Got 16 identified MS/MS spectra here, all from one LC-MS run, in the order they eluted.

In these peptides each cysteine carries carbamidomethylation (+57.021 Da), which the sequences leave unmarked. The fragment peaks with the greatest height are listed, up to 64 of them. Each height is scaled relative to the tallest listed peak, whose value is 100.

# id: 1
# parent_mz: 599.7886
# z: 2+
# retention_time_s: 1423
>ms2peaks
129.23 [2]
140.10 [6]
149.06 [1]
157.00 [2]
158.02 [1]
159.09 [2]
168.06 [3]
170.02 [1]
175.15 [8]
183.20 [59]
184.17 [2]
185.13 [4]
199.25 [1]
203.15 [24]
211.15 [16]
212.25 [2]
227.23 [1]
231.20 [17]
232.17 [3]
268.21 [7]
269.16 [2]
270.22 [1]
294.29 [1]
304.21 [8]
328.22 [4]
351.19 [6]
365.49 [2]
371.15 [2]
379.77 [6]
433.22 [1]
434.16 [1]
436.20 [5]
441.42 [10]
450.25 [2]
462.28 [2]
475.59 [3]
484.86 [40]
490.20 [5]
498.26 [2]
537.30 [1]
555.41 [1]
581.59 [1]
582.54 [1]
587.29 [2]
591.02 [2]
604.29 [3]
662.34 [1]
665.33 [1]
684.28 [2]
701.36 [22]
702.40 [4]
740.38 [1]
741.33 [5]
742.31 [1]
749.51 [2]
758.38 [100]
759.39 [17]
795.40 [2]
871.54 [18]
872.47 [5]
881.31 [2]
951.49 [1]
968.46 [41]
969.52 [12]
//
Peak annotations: 175.15 = y1 | 203.15 = a2 | 231.20 = b2 | 304.21 = y2 | 328.22 = b3 | 351.19 = y6++ | 379.77 = y7++ | 436.20 = y8++ | 441.42 = b4 | 484.86 = y9++ | 490.20 = y4 | 604.29 = y5 | 701.36 = y6 | 702.40 = y6 isotope | 741.33 = y7-NH3 | 742.31 = y7-NH3 isotope | 749.51 = b8-NH3 | 758.38 = y7 | 759.39 = y7 isotope | 871.54 = y8 | 872.47 = y8 isotope | 968.46 = y9 | 969.52 = y9 isotope
Peptide: TEPIGPNGEER
Match confidence: 99%
Protein: Short-chain dehydrogenase/reductase SDR (MSMEI_5049, I7FRR6)
Protein's organism: Mycolicibacterium smegmatis
Residues whose order the peaks leave open: T1-E2, G8-E9

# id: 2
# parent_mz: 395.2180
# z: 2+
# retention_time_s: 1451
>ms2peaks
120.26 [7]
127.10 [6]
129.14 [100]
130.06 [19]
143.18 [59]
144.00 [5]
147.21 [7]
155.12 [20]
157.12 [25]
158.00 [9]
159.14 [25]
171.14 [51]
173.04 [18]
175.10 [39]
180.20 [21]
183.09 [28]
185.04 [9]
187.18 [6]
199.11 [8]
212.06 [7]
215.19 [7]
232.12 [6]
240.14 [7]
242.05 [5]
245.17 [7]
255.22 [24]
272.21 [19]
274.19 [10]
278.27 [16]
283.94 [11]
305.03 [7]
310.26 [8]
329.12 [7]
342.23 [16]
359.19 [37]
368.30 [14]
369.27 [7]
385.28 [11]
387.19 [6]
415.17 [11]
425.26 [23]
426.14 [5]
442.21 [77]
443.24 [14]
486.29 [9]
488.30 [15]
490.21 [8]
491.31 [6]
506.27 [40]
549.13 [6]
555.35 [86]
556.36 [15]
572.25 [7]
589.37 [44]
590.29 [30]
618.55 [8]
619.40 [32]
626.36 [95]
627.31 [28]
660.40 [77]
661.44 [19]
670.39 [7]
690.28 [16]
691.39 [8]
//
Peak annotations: 143.18 = a2 | 157.12 = y1-H2O | 171.14 = b2 | 175.10 = y1 | 255.22 = y2-NH3 | 272.21 = y2 | 310.26 = y5++ | 342.23 = y3-NH3 | 359.19 = y3 | 488.30 = y4-H2O | 506.27 = y4 | 619.40 = y5 | 690.28 = y6 | 691.39 = y6 isotope
Peptide: VALM(+15.99)SPR
Match confidence: 99%
Residues whose order the peaks leave open: none

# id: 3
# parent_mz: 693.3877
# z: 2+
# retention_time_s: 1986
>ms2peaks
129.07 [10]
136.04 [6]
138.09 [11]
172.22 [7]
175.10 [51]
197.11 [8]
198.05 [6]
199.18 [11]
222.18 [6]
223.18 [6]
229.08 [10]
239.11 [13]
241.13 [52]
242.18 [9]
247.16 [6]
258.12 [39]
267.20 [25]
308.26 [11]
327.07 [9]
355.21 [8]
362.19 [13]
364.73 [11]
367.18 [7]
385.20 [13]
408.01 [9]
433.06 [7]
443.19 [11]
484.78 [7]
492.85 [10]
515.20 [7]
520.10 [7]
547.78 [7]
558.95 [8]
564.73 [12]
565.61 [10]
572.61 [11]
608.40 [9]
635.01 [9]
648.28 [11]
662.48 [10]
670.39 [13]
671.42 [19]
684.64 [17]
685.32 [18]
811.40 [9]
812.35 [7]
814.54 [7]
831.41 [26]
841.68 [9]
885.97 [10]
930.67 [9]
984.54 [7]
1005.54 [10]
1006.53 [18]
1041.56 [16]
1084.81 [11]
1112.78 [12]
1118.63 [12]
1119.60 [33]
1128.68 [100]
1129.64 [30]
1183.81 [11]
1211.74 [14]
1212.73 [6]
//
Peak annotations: 175.10 = y1 | 229.08 = y2-NH3 | 241.13 = b2-NH3 | 258.12 = b2 | 327.07 = a3 or y3-H2O | 355.21 = b3 | 385.20 = y4-NH3 | 443.19 = b9++ | 492.85 = b10++ | 564.73 = y12++ | 684.64 = precursor-H2O++ | 831.41 = y9 | 930.67 = y10 | 984.54 = b10 | 1041.56 = b11 | 1128.68 = y12 | 1129.64 = y12 isotope | 1211.74 = b13 | 1212.73 = b13 isotope
Peptide: TRPTVGAMAVGVAR
Match confidence: 99%
Protein: Acyl-CoA dehydrogenase (MSMEG_0531, A0QPV4)
Protein's organism: Mycolicibacterium smegmatis
Residues whose order the peaks leave open: T1-R2, G6-A9, V12-A13

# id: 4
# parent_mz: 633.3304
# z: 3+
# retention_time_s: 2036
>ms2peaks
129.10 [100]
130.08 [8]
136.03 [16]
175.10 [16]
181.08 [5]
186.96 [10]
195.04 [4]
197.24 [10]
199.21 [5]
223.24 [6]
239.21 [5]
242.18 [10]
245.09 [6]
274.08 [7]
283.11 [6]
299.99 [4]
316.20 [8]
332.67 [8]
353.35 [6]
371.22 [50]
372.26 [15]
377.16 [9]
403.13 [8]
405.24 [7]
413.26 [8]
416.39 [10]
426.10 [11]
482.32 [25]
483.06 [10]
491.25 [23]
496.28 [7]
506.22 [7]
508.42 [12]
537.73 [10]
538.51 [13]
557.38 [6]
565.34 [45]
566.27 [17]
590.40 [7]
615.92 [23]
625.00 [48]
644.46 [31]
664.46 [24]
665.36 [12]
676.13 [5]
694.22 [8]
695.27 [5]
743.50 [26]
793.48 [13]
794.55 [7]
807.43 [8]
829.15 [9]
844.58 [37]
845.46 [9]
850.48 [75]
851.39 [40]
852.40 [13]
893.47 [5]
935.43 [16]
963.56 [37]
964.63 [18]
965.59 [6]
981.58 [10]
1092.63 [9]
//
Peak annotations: 136.03 = immonium Y | 175.10 = y1 | 242.18 = b2 | 283.11 = y5++ | 332.67 = y6++ | 371.22 = y3 | 372.26 = y3 isotope | 426.10 = y8++ | 482.32 = y9++ | 491.25 = y4-NH3 or y13+++ | 508.42 = y4 | 557.38 = b5 | 565.34 = y5 | 566.27 = y5 isotope | 644.46 = b6 | 664.46 = y6 | 665.36 = y6 isotope | 793.48 = y7 | 794.55 = y7 isotope | 807.43 = b7 | 829.15 = y15++ | 850.48 = y8 | 851.39 = y8 isotope | 935.43 = b8 | 963.56 = y9 | 964.63 = y9 isotope
Peptide: LKADESYQIGEVGHPVR
Match confidence: 99%
Protein: Pyruvate carboxylase (pca, I7G857)
Protein's organism: Mycolicibacterium smegmatis
Residues whose order the peaks leave open: L1-K2, A3-E5, P15-V16

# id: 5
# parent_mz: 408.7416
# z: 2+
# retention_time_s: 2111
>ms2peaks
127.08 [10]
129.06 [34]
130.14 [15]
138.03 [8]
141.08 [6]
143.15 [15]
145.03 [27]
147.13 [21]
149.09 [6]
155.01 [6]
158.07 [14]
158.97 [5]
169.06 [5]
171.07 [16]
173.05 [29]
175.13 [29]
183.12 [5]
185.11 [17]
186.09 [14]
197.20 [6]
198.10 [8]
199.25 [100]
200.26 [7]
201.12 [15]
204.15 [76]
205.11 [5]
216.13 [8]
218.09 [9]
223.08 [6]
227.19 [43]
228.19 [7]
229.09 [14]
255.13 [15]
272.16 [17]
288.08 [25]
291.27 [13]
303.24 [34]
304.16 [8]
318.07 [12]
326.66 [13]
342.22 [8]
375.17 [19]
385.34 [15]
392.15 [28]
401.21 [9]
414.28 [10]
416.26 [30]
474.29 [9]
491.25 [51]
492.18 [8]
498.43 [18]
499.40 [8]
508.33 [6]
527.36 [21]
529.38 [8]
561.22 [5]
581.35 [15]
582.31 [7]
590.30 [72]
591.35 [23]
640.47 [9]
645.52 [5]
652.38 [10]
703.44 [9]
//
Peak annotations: 158.07 = y1-NH3 | 175.13 = y1 | 199.25 = a2 | 227.19 = b2 | 375.17 = y3-NH3 | 392.15 = y3 | 491.25 = y4 | 492.18 = y4 isotope | 590.30 = y5 | 591.35 = y5 isotope | 703.44 = y6
Peptide: LLVVGCR
Match confidence: 98%
Residues whose order the peaks leave open: G5-C6

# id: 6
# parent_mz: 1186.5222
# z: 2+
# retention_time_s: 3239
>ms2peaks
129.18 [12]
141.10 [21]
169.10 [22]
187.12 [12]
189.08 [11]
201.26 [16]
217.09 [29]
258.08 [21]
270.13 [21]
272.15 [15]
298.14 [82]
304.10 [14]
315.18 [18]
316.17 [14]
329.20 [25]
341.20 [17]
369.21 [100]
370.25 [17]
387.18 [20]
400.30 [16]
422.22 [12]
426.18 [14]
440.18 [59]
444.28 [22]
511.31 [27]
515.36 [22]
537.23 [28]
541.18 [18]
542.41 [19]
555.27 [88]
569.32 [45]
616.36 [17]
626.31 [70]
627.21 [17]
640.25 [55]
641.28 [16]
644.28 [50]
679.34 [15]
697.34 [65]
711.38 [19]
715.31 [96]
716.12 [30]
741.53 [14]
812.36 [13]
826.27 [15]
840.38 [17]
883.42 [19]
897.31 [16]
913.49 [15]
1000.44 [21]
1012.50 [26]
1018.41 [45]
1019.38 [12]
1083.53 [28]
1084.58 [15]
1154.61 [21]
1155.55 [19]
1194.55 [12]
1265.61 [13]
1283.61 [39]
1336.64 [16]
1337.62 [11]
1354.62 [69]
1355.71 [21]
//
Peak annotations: 217.09 = y2-H2O | 304.10 = y3-H2O | 426.18 = b4-H2O | 444.28 = b4 | 515.36 = b5 | 616.36 = a6 | 626.31 = b6-H2O | 644.28 = b6 | 697.34 = b7-H2O | 715.31 = b7 | 716.12 = b7 isotope | 812.36 = b8 | 883.42 = b9 | 1000.44 = y11-H2O | 1012.50 = b10 | 1018.41 = y11 | 1019.38 = y11 isotope | 1083.53 = b11 | 1084.58 = b11 isotope | 1154.61 = b12 | 1155.55 = b12 isotope | 1265.61 = b13-H2O | 1283.61 = b13 | 1336.64 = b14-H2O | 1354.62 = b14 | 1355.71 = b14 isotope
Peptide: KDEAAEAPAEAAEAPAEAADAASES
Match confidence: 98%
Protein: Small ribosomal subunit protein bS16 (rpsP, A0QV37)
Protein's organism: Mycolicibacterium smegmatis
Residues whose order the peaks leave open: K1-A4, P15-S25

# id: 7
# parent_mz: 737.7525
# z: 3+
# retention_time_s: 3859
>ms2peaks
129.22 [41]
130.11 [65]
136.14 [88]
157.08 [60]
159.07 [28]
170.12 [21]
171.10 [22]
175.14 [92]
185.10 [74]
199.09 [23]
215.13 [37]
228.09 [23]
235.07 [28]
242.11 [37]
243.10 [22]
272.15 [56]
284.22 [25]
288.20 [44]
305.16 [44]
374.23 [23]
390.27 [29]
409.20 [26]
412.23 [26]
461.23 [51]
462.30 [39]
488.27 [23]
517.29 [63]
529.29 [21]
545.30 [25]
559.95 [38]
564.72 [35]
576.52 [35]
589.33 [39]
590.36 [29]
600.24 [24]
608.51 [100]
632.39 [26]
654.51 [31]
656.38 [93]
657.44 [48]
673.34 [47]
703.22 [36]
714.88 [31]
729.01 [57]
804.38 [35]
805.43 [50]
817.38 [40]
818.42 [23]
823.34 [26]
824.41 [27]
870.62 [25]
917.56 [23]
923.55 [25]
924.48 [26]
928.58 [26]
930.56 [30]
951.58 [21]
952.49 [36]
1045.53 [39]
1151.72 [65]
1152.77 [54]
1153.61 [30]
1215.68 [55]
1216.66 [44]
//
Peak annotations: 157.08 = a2 or y1-H2O | 175.14 = y1 | 185.10 = b2 | 272.15 = y2 | 284.22 = b3 | 409.20 = y3 | 529.29 = b6 | 559.95 = y10++ | 608.51 = y11++ | 870.62 = y17++ | 924.48 = y8 | 1215.68 = y11 | 1216.66 = y11 isotope
Peptide: ALVSTGIAVAIPHGM(+15.99)VGLVHPR
Match confidence: 90%
Protein: Deoxyuridine 5'-triphosphate nucleotidohydrolase (dut, A0QW08)
Protein's organism: Mycolicibacterium smegmatis
Residues whose order the peaks leave open: A1-L2, S4-T5, I7-I11, H13-G14, M15-V19

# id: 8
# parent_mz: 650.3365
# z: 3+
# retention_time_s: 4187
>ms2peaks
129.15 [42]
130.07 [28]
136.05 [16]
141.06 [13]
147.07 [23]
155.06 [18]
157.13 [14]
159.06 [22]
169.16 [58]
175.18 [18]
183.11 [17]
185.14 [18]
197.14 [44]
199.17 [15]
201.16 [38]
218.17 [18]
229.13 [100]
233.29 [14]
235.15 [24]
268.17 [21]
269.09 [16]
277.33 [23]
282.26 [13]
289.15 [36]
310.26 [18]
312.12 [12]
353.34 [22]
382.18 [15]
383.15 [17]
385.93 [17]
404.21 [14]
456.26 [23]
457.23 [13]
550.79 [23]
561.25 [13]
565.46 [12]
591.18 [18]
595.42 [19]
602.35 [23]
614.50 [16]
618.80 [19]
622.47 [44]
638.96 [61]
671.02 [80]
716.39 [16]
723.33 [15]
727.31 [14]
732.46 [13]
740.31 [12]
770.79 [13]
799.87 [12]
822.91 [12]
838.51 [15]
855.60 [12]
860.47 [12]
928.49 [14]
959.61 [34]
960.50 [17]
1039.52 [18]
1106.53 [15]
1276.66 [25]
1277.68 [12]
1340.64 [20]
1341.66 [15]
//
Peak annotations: 129.15 = y1-H2O | 147.07 = y1 | 159.06 = immonium W | 201.16 = a2 | 218.17 = y2 | 229.13 = b2 | 289.15 = y3 | 404.21 = y4 | 550.79 = y15+++ | 602.35 = y6 | 622.47 = y11++ | 671.02 = y12++ | 716.39 = y7 | 727.31 = y13++ | 959.61 = y9 | 960.50 = y9 isotope | 1106.53 = y10 | 1340.64 = y12 | 1341.66 = y12 isotope
Peptide: LDAPVIPHM(+15.99)GWNVVDAAK
Match confidence: 99%
Protein: Imidazole glycerol phosphate synthase subunit HisH (hisH, I7FDK3)
Protein's organism: Mycolicibacterium smegmatis
Residues whose order the peaks leave open: L1-D2, P4-V5, G10-W11

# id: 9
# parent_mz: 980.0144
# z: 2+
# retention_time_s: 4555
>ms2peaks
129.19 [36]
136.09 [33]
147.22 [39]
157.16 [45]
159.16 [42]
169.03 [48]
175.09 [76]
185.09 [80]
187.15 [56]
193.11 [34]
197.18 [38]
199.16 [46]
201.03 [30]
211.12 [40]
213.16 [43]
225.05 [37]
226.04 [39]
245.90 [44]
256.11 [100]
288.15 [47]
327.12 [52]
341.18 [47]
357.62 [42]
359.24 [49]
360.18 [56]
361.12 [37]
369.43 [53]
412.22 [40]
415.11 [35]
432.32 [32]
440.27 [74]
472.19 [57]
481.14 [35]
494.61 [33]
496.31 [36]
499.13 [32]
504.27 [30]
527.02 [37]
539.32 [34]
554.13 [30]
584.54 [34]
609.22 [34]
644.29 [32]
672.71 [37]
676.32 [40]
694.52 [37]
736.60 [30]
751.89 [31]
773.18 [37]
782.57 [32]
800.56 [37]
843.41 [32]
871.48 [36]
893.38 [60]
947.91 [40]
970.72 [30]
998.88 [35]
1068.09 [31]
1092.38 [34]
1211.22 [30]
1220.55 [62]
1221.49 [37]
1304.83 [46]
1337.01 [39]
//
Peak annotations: 147.22 = y1 | 157.16 = a2 | 185.09 = b2 | 440.27 = b5 | 676.32 = y6 | 893.38 = y8 | 1092.38 = y10 | 1220.55 = y12 | 1221.49 = y12 isotope
Peptide: IAIAALSVGAAQGCVDESVK
Match confidence: 90%
Protein: Acyl-CoA dehydrogenase FadE19 (MSMEI_4598, I7GDZ5)
Protein's organism: Mycolicibacterium smegmatis
Residues whose order the peaks leave open: I1-A2, I3-A5, L6-V8, G9-A10, A11-Q12, G13-C14, V15-V19

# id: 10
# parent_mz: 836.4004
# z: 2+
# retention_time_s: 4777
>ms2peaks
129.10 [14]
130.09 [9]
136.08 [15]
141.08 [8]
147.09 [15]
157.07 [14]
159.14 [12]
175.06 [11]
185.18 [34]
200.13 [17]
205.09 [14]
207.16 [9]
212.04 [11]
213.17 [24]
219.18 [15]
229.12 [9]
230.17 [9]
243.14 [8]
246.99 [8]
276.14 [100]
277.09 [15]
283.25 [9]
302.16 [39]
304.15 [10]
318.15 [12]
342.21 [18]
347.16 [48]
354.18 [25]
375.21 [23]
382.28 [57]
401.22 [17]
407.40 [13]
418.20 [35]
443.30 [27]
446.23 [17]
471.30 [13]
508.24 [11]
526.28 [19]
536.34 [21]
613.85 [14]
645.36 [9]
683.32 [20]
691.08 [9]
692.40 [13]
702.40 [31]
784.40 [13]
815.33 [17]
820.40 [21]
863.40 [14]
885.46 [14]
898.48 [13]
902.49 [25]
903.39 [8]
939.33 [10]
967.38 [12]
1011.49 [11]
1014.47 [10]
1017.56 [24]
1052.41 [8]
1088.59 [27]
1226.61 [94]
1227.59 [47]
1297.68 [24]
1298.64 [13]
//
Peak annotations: 129.10 = b2 | 147.09 = y1 | 276.14 = b3 | 347.16 = a4 | 375.21 = b4 | 407.40 = y3 | 418.20 = a5 | 443.30 = y7++ | 446.23 = b5 | 536.34 = y4 | 613.85 = y10++ | 683.32 = y5 | 784.40 = y6 | 885.46 = y7 | 1014.47 = y8 | 1226.61 = y10 | 1227.59 = y10 isotope | 1297.68 = y11 | 1298.64 = y11 isotope
Peptide: AGM(+15.99)VAPDETTFEFLK
Match confidence: 99%
Protein: 3-isopropylmalate dehydratase large subunit (leuC, A0QUY9)
Protein's organism: Mycolicibacterium smegmatis
Residues whose order the peaks leave open: A1-G2, P6-D7, F13-L14

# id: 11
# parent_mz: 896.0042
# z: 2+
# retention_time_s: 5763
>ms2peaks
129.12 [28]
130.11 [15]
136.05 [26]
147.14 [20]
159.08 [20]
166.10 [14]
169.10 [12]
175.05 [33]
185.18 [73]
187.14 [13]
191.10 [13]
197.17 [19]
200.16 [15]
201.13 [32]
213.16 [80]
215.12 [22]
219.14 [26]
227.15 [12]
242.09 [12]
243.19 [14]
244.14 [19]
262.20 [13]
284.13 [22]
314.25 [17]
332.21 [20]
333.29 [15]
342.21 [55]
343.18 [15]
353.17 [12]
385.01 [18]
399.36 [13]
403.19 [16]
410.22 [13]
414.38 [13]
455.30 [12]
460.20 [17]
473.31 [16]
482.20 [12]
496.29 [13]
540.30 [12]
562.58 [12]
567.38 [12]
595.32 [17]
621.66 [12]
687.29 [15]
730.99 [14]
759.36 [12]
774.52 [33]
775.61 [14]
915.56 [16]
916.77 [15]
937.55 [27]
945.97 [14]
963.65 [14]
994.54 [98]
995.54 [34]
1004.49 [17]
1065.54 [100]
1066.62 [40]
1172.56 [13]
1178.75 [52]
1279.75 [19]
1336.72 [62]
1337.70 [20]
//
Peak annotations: 136.05 = immonium Y | 175.05 = y1 | 185.18 = a2 | 213.16 = b2 | 314.25 = a3 | 342.21 = b3 | 455.30 = b4 | 473.31 = y4 | 595.32 = b6-H2O | 687.29 = y6 | 774.52 = y7 | 775.61 = y7 isotope | 937.55 = y8 | 994.54 = y9 | 995.54 = y9 isotope | 1065.54 = y10 | 1066.62 = y10 isotope | 1178.75 = y11 | 1279.75 = y12 | 1336.72 = y13 | 1337.70 = y13 isotope
Peptide: VLEIGTLAGYSTINLAR
Match confidence: 99%
Protein: O-methyltransferase (MSMEI_0217, I7FCR3)
Protein's organism: Mycolicibacterium smegmatis
Residues whose order the peaks leave open: V1-L2, T12-I13, N14-A16

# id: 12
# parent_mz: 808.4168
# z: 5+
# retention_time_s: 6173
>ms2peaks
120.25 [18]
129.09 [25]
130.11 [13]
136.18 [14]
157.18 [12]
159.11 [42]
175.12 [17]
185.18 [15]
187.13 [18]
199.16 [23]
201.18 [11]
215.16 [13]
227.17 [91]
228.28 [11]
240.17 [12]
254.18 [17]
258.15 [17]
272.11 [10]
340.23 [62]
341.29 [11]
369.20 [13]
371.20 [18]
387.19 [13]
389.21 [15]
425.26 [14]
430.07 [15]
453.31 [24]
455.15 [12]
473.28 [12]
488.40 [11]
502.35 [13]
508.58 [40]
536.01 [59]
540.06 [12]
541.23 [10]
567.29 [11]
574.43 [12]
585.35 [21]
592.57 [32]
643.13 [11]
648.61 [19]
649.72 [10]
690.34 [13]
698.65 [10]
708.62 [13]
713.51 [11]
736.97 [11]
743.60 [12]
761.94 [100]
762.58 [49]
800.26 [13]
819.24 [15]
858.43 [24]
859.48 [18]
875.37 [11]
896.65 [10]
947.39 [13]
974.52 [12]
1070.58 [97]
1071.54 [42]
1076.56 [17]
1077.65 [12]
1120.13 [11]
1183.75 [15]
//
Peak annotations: 159.11 = immonium W | 175.12 = y1 | 240.17 = b2-H2O | 258.15 = b2 | 387.19 = b3-H2O | 473.28 = y4 | 536.01 = y9++ | 574.43 = y5 | 592.57 = y10++ | 690.34 = b5 | 713.51 = y12++ | 761.94 = y13++ | 858.43 = y7 | 947.39 = b7 | 1070.58 = y9 | 1071.54 = y9 isotope | 1076.56 = b8 | 1077.65 = b8 isotope | 1183.75 = y10
Peptide: EKFWVQEEPANQGAWPSFGLTLPEILPDHFTGLKR
Match confidence: 90%
Protein: Multifunctional 2-oxoglutarate metabolism enzyme (kgd, A0R2B1)
Protein's organism: Mycolicibacterium smegmatis
Residues whose order the peaks leave open: E1-K2, F3-V5, Q6-E7, P9-L22, E24-I25, P27-D28, H29-F30, G32-K34

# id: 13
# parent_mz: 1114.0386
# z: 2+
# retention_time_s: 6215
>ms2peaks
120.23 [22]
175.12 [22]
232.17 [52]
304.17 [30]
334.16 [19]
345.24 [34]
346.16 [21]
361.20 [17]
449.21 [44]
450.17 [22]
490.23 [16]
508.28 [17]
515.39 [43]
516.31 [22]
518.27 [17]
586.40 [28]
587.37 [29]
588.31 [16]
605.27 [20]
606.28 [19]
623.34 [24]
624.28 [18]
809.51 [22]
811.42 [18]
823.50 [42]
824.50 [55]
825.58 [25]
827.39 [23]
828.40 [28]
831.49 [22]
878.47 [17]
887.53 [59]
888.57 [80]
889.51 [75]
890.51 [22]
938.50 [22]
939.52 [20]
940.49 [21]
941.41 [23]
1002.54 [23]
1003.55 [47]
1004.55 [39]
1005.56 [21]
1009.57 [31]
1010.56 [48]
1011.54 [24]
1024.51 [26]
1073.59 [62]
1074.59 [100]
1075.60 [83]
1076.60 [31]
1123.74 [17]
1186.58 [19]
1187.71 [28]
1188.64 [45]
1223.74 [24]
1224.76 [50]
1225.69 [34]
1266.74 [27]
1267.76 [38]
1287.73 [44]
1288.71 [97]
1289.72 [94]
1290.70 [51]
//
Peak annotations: 120.23 = immonium F | 175.12 = b2 or y1 | 232.17 = y2 | 304.17 = b3-H2O | 345.24 = y3 | 361.20 = b4-H2O | 490.23 = b5-H2O | 508.28 = b5 | 515.39 = y5 | 586.40 = y6 | 605.27 = b6-H2O | 623.34 = b6 | 827.39 = b8 | 887.53 = y9 | 940.49 = b9 | 1002.54 = y10 | 1024.51 = b10-NH3 | 1073.59 = y11 | 1186.58 = y12 | 1287.73 = y13
Peptide: SSFGEDFGITIADGPM(+15.99)AGLLGR
Match confidence: 99%
Protein: Thiol peroxidase (tpx, A0QXZ5)
Protein's organism: Mycolicibacterium smegmatis
Residues whose order the peaks leave open: S1-E5, F7-G8, G14-M16, G18-L19, G21-R22

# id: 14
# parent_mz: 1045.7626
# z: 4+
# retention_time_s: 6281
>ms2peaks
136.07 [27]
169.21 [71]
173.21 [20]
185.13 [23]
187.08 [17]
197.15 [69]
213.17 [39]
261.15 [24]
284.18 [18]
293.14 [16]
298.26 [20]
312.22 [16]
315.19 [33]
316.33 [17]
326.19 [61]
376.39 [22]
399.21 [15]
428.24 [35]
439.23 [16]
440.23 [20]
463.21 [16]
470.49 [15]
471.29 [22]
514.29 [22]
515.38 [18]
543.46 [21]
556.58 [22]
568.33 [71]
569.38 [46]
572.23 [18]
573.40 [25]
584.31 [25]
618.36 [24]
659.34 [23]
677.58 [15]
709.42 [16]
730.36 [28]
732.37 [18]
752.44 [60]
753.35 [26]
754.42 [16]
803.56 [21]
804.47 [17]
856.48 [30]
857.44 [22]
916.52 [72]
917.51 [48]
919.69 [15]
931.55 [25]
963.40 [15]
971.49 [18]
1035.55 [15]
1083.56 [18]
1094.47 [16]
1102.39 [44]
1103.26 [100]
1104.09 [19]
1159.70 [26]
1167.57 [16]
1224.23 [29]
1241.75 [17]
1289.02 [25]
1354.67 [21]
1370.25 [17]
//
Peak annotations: 136.07 = immonium Y | 261.15 = y2 | 471.29 = y4 | 568.33 = y5 | 732.37 = b7 | 752.44 = y7 | 753.35 = y7 isotope | 803.56 = b8 | 916.52 = b9 | 917.51 = b9 isotope | 1083.56 = y10 | 1241.75 = b12 | 1354.67 = b13
Peptide: AHPLPESALPVELPDVPDYSPVLFDPDDADSEPSPPLNK
Match confidence: 90%
Protein: Leucine--tRNA ligase (leuS, A0R7H5)
Protein's organism: Mycolicibacterium smegmatis
Residues whose order the peaks leave open: A1-S7, P10-E12, P14-A29, D30-E32, P33-S34, P36-L37, N38-K39

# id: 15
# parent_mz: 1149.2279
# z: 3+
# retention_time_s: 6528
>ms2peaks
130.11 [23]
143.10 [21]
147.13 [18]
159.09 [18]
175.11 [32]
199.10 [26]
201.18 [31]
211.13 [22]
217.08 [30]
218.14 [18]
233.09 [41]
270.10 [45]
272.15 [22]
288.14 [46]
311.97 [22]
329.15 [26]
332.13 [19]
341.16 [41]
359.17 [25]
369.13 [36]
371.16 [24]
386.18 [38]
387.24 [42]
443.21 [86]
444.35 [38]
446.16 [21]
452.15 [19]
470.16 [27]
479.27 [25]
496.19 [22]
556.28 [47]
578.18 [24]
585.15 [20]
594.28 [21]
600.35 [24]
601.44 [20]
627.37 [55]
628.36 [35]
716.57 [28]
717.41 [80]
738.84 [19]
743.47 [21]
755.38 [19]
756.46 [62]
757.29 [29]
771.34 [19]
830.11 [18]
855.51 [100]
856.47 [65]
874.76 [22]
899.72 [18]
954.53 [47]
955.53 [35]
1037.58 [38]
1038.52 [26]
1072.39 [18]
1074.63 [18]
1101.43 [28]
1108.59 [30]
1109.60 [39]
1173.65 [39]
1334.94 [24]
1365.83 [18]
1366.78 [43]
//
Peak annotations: 159.09 = immonium W | 175.11 = y1 | 199.10 = b2-H2O | 217.08 = b2 | 270.10 = b3-H2O | 288.14 = b3 | 329.15 = y3 | 369.13 = b4-H2O | 386.18 = y4 | 387.24 = b4 | 443.21 = y5 | 470.16 = b5-H2O | 556.28 = y6 | 627.37 = y7 | 755.38 = b8-H2O | 756.46 = y8 | 757.29 = y8 isotope | 855.51 = y9 | 856.47 = y9 isotope | 954.53 = y10 | 955.53 = y10 isotope | 1101.43 = y11 | 1365.83 = y26++
Peptide: ESAVTDLGVAVRDWVDGENPYAM(+15.99)VVEALGGPGR
Match confidence: 90%
Protein: Dipeptidase pepE (pepE, I7GCC9)
Protein's organism: Mycolicibacterium smegmatis
Residues whose order the peaks leave open: E1-S2, T5-L7, G8-A22, P31-G32

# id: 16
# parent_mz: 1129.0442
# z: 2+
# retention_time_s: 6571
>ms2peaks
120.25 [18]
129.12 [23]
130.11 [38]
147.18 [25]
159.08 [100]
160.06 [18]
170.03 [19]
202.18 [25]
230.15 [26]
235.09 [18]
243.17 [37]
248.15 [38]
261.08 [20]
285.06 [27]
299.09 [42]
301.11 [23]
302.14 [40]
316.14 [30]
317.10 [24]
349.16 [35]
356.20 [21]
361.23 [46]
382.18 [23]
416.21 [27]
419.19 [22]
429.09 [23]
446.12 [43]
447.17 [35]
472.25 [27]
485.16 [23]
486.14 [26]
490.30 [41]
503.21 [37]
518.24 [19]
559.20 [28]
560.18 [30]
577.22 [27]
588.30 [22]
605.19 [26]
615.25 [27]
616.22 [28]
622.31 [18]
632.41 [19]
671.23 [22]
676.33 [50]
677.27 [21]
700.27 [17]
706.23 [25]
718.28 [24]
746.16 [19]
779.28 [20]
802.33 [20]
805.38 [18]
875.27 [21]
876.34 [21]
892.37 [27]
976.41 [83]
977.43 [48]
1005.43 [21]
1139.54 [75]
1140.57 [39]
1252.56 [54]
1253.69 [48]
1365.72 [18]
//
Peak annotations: 129.12 = y1-H2O | 130.11 = y1-NH3 | 147.18 = y1 | 230.15 = y2-H2O | 248.15 = y2 | 285.06 = b2-NH3 | 302.14 = b2 | 361.23 = y3 | 416.21 = b3 | 472.25 = y4-H2O | 485.16 = b4-H2O | 486.14 = b4-NH3 | 490.30 = y4 | 503.21 = b4 | 622.31 = a5 | 676.33 = y5 | 677.27 = y5 isotope | 805.38 = y6 | 875.27 = b7-NH3 | 892.37 = b7 | 976.41 = y8 | 977.43 = y8 isotope | 1005.43 = b8 | 1139.54 = y9 | 1140.57 = y9 isotope | 1252.56 = y10 | 1253.69 = y10 isotope | 1365.72 = y11
Peptide: WDNSFLEILYGNEWELTK
Match confidence: 99%
Protein: Catalase-peroxidase 1 (katG1, A0R609)
Protein's organism: Mycolicibacterium smegmatis
Residues whose order the peaks leave open: W1-D2, F5-E7, G11-N12

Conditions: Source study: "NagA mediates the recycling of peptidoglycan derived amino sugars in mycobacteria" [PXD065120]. The sample was prepared from Mycolicibacterium smegmatis. Cells grown in 7H9 to OD600 0.8, lysed by lysozyme, bead-beating and sonication; proteins run briefly on SDS-PAGE, in-gel trypsin digestion; nanoLC on Orbitrap Fusion, HCD, label-free. Recorded for this sample: material: whole cells; medium: Middlebrook 7H9; time: mid-exponential phase (OD600 0.8); genotype: nagA deletion mutant. The protease here was trypsin. Instrument: Orbitrap Fusion. Expect fragment mass errors of up to 0.5 m/z.